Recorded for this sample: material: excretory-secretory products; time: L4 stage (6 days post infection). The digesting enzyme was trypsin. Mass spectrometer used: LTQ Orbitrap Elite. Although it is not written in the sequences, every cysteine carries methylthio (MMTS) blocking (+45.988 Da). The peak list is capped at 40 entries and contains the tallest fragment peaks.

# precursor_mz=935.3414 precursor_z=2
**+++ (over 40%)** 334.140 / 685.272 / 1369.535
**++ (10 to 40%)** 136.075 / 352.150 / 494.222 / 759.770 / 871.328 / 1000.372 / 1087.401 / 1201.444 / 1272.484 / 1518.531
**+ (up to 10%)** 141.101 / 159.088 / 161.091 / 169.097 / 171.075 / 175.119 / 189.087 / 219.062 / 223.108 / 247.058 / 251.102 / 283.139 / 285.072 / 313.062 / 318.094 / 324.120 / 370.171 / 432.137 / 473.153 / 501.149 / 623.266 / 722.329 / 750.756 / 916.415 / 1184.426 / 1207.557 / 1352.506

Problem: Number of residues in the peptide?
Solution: 16 residues long.

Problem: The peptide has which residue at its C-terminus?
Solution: That is arginine (R).

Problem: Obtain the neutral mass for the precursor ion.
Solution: In daltons, 1868.668, from (m/z − 1.00728) × 2.

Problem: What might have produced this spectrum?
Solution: TSYCPANSECVEGICR [confident, 99%]

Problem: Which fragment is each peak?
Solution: 1369.535: y12 | 334.140: b3-H2O | 685.272: y12++ | 136.075: imm. Y | 1087.401: y9 | 1201.444: y10 | 352.150: b3 | 1518.531: y13 | 1272.484: y11 | 871.328: y7 | 1000.372: y8 | 494.222: y4 | 759.770: y13++ | 623.266: y5 | 473.153: a4 | 189.087: b2 | 283.139: internal PAN | 501.149: b4 | 1352.506: y12-NH3 | 722.329: y6 | 169.097: internal PA | 161.091: a2 | 318.094: internal CPA | 141.101: internal PA-CO | 175.119: y1 | 1184.426: y10-NH3 | 247.058: internal CP | 432.137: internal CPAN | 251.102: internal SY | 370.171: internal PANS | 171.075: b2-H2O | 223.108: internal SY-CO | 219.062: internal CP-CO

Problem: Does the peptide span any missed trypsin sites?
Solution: No missed sites.